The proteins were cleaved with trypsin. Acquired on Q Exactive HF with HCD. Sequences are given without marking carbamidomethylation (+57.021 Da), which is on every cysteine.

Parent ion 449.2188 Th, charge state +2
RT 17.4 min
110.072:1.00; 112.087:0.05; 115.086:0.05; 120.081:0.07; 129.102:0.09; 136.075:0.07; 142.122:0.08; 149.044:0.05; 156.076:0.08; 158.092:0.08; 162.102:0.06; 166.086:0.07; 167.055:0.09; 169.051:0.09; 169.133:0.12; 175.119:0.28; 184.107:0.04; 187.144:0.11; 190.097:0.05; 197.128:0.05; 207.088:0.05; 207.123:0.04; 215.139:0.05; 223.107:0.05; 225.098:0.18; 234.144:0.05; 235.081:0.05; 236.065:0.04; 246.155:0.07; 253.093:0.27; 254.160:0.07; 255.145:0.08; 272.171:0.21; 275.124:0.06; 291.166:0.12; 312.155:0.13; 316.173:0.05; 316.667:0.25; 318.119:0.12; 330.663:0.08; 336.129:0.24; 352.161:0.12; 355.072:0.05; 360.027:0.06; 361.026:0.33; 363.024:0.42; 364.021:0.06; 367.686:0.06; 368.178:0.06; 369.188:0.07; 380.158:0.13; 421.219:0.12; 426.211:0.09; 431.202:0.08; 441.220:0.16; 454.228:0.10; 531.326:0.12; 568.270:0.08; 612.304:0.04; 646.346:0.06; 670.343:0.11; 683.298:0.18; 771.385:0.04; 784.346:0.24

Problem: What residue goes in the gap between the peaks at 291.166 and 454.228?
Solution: The gap amounts to 163.062; the matching residue is tyrosine (Y) at residue mass 163.063.

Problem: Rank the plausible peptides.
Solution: {"ITDNYGSK": 0.99}

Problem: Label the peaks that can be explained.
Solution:
y1-H2O: 129.102
Imm-Y: 136.075
a2: 187.144
b2-H2O: 197.128
b2: 215.139
y2: 234.144
y3: 291.166
b3-H2O: 312.155
y4: 454.228
y5: 568.270
y6: 683.298
y7: 784.346

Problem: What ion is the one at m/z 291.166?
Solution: The ion at m/z 291.166 is y3, corresponding to the last 3 residues (GSK), charge 1+.